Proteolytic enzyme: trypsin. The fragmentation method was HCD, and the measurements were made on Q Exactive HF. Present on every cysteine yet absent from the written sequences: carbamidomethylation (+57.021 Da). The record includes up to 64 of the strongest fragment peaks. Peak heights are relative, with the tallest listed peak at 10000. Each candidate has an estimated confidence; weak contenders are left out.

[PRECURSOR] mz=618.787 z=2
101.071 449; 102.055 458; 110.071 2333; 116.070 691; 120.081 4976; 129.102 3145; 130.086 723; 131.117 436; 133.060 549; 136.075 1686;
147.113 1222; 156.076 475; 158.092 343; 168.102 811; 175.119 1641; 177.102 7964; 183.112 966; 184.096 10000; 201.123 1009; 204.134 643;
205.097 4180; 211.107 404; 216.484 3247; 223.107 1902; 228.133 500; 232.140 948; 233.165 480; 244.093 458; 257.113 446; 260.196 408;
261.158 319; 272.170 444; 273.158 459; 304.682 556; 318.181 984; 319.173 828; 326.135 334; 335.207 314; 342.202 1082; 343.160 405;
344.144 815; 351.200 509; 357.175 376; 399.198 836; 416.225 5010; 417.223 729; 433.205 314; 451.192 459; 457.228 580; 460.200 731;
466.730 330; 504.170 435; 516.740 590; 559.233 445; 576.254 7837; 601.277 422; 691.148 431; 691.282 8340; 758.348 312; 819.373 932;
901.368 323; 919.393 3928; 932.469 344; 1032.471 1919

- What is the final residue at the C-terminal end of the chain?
  R, arginine.

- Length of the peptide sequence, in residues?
  It contains 10 residues.

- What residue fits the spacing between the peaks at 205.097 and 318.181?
  Observed difference: 113.084. Matching residue: leucine or isoleucine (L/I). Residue mass: 113.084.

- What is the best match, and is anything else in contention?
  GFLK[+100.0160]DCPSGR (confidence 0.99)

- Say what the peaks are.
    691.28 y6
  177.10 a2
  576.25 y5
  416.23 y4
  120.08 imm F
  205.10 b2
  919.39 y7
  1032.47 y8
  175.12 y1
  342.20 LK[+100.0160] internal
  318.18 b3
  232.14 y2
  399.20 y4-NH3
  319.17 y3
  344.14 K[+100.0160]D internal
  460.20 y7++
  516.74 y8++
  457.23 LK[+100.0160]D internal
  233.17 FL-CO internal
  451.19 b7-NH3++
  559.23 y5-NH3
  158.09 y1-NH3
  901.37 b7-NH3
  261.16 FL internal